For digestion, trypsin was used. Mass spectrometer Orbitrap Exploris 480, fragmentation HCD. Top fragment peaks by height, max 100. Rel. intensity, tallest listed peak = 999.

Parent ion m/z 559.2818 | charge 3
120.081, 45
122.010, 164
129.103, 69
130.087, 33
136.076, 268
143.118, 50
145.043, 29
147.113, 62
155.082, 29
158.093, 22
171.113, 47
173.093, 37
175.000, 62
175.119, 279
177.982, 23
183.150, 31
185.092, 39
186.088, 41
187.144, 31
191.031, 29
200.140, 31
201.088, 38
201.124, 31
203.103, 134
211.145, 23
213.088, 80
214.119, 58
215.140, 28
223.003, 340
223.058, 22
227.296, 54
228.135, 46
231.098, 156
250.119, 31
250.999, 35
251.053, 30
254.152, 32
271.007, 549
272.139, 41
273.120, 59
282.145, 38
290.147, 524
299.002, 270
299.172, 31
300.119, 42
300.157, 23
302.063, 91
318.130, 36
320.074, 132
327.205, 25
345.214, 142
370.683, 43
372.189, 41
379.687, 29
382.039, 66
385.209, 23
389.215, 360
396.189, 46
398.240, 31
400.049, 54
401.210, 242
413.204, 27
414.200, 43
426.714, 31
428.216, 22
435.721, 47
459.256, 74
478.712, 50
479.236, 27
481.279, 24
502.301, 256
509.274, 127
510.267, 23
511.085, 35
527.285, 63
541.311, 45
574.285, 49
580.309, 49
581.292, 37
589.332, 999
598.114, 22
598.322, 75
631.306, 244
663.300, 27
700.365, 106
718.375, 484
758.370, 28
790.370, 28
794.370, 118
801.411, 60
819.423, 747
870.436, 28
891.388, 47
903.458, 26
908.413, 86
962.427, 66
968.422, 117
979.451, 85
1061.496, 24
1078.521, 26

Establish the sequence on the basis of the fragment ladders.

Given a precursor m/z of 559.2818 and a charge of 3+, the neutral mass equals 1674.824 Da.

The y ladder begins at 19.018 (water plus a proton) and is read from the C-terminus:
y1 147.113: +128.095 = K
y3 345.214: +198.101 = maybe P + T; order not shown
y4 459.256: +114.042 = N
y5 574.285: +115.029 = D
y6 631.306: +57.021 = G
y7 794.370: +163.064 = Y
y8 908.413: +114.043 = N
y9 979.451: +71.038 = A
y10 1078.521: +99.070 = V
Step from the final y ion to the whole peptide (MH+): 597.31 = an open gap

The b ions, taken from the N-terminus, build up from a proton (1.007):
b2 201.088: +200.081 = maybe A + E; order not shown
b3 300.157: +99.069 = V
b4 414.200: +114.043 = N
b5 527.285: +113.085 = L/I
b6 598.322: +71.037 = A

The steps fix (200.081 Da)VNLAVANYGDN(198.101 Da)K, where a mass stands for residues that they leave open. L stands for leucine or isoleucine, which have the same mass.

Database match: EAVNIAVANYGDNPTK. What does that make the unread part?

Gap 200.081 -> EA (200.080)
Gap 198.101 -> PT (198.100)
The whole peptide comes to 1674.821 Da, against 1674.824 measured.

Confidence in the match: secure, 99%
Peak assignments: 129.10: y1-18; 130.09: y1-17; 136.08: immonium Y; 147.11: y1; 173.09: a2; 201.09: b2; 282.15: b3-18; 300.16: b3; 327.21: y3-18; 345.21: y3; 396.19: b4-18; 414.20: b4; 459.26: y4; 509.27: b5-18; 527.29: b5; 574.29: y5; 580.31: b6-18; 581.29: b6-17; 598.32: b6; 631.31: y6; 794.37: y7; 891.39: y8-17; 908.41: y8; 962.43: y9-17; 979.45: y9; 1061.50: y10-17; 1078.52: y10